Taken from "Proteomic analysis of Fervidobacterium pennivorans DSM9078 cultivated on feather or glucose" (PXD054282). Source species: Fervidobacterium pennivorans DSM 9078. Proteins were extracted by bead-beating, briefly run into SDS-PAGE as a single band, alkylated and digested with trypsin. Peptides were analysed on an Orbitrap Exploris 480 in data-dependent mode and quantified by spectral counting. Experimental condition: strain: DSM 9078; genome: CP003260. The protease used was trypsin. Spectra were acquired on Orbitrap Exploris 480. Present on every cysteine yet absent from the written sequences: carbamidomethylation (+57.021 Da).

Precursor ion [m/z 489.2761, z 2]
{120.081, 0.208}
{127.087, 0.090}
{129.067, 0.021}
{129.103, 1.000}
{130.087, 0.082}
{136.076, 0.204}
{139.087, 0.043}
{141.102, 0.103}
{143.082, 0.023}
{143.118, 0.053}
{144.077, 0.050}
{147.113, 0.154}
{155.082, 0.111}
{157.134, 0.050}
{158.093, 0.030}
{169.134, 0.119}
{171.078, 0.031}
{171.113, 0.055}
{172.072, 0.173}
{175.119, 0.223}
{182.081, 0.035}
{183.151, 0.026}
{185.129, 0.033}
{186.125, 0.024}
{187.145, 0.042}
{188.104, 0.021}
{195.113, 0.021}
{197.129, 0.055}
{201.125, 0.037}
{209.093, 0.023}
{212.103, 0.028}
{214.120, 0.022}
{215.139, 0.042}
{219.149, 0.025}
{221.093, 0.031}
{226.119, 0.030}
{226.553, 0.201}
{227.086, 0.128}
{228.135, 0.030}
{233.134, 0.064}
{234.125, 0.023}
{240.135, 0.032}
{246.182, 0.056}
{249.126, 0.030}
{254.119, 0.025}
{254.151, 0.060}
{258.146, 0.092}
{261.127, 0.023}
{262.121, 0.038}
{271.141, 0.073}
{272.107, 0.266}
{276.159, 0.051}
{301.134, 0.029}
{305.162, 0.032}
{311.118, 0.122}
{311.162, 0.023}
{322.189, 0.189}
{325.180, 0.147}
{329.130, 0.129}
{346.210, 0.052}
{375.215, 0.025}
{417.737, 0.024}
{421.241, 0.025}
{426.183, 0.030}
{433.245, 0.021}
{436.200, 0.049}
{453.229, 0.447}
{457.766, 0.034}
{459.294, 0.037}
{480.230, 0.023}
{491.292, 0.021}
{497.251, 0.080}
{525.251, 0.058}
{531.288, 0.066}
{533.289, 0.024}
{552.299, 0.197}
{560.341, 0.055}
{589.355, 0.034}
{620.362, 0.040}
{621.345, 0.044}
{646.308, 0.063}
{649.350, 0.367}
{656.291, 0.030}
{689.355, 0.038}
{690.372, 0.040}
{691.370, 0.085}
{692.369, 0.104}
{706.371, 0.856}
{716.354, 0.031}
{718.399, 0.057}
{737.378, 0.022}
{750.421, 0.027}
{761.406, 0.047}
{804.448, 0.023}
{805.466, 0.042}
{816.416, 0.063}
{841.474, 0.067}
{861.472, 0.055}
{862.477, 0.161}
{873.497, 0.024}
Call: NGVFTLAQK (0.90)
Mods: none
Monoisotopic mass: 976.5342 Da
Error: +3.5 ppm
Intensity explained: 23%
Cleavages seen: 6 of 8
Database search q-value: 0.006
Protein: Glycoside hydrolase family 13 (Ferpe_1722, H9UE35)
Protein's organism: Fervidobacterium pennivorans
Order not shown by the fragments: N1-G2, A7-Q8
Assignments: immonium F at 120.08 | y1-H2O at 129.10 | y1-NH3 at 130.09 | a2 at 144.08 | y1 at 147.11 | b2 at 172.07 | y2-NH3 at 258.15 | b3 at 271.14 | y3 at 346.21 | y4 at 459.29 | y5 at 560.34